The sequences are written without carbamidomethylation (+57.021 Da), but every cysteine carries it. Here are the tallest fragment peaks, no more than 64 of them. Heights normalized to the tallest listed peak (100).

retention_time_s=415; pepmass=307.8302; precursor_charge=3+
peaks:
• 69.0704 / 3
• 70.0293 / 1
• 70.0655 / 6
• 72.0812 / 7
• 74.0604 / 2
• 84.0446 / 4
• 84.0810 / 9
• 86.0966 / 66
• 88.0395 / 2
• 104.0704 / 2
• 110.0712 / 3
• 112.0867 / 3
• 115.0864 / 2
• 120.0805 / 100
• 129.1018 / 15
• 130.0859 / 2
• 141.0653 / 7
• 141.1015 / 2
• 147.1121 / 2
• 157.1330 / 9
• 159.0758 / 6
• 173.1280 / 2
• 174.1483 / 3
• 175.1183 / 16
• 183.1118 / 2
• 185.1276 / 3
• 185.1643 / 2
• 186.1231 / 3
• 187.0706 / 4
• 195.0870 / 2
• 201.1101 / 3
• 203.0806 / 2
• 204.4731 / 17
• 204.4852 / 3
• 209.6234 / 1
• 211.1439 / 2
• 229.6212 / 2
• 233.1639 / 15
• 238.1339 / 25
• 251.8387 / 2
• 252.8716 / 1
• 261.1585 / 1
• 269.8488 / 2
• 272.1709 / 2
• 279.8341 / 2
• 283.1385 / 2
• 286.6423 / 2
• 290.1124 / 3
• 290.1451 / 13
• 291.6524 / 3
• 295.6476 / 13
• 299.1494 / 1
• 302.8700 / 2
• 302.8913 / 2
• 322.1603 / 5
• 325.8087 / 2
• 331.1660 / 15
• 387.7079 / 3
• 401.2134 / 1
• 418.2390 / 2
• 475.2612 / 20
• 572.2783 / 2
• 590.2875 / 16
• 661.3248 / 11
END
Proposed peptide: FIADGKDR (99%)
Calculated monoisotopic mass: 920.4716 Da | Precursor error: -3.0 ppm | Taxon: Mus musculus | Precursor neutral mass: 920.469 Da | Order not fixed by the main ion series: none
Peak labels:
84.08 imm. K-NH3
86.10 imm. L/I
88.04 imm. D
112.09 imm. R-NH3
120.08 imm. F
157.13 internal IA-CO
159.08 internal AD-CO
175.12 y_1
185.13 internal IA
186.12 internal GK
187.07 internal AD
201.11 y_3-NH3²⁺
209.62 y_3²⁺
229.62 y_4-NH3²⁺
233.16 a_2
238.13 y_4²⁺
261.16 b_2
286.64 y_5-H2O²⁺
290.15 y_2
295.65 y_5²⁺
322.16 y_6-H2O²⁺
331.17 y_6²⁺
387.71 y_7²⁺
401.21 y_3-NH3
418.24 y_3
475.26 y_4
572.28 y_5-H2O
590.29 y_5
661.32 y_6

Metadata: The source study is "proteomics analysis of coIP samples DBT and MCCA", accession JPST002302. Source species: Mus musculus. Experimental condition: treatment: anti-MCCA antibody pull-down. The proteins were cleaved with trypsin. Recorded with HCD fragmentation (instrument: Q Exactive).